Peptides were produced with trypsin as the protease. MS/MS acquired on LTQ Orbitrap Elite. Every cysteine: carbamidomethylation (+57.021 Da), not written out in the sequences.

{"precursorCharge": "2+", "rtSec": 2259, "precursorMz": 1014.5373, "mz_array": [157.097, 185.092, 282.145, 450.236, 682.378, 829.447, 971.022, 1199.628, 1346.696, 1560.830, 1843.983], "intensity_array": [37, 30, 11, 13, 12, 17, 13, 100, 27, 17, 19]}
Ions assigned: 157.097 is a2 | 185.092 is b2 | 282.145 is b3 | 450.236 is b5-H2O | 682.378 is b7 | 829.447 is b8 | 971.022 is y18 2+ | 1199.628 is y11 | 1346.696 is y12 | 1560.830 is y14 | 1843.983 is y17
First choice: SPPSVTLFPPSKEELSANK [90%]
Modifications: none
Molecular formula: C91H146N22O30
Calculated mass: 2027.0575 Da
Bonds covered: 6 of 18
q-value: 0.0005
Neutral mass: 2027.060 Da
Order not fixed by the main ion series: S4-V5, T6-L7, P9-K19